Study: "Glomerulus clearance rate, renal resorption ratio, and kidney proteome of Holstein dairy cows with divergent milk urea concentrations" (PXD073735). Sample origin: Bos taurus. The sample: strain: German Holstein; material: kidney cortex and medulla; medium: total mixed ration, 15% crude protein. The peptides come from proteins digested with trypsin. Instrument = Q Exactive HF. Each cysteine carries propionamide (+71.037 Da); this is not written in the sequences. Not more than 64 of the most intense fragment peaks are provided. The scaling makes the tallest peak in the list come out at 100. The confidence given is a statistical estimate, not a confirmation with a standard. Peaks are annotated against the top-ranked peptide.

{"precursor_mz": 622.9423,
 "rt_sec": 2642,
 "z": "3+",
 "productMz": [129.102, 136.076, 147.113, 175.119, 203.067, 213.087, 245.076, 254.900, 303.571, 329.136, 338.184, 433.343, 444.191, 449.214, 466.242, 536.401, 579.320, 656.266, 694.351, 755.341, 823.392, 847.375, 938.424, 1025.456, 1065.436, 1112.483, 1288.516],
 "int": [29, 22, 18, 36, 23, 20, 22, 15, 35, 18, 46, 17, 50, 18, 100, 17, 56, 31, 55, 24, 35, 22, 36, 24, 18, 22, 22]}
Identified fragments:
  175.119 y1+
  338.184 y2+
  466.242 y3+
  579.320 y4+
  694.351 y5+
  823.392 y6+
  938.424 y7+
  1025.456 y8+
  1112.483 y9+
  444.191 b4+
  656.266 b6+
  755.341 b7+
  1288.516 b12+
  449.214 y3-NH3+
  203.067 SD internal
  213.087 PD internal
  245.076 DE internal
  136.076 imm. Y
Possible identities:
1) MPSQPDVSSDEDIQYR	99%
Mods: none
Elemental formula: C77H119N21O31S
Theoretical neutral mass: 1865.8102 Da
Mass error: -2.7 ppm
Backbone bonds with an ion: 11 of 15
Precursor neutral mass: 1865.805 Da
Residues whose order the peaks leave open: M1-Q4, P5-D6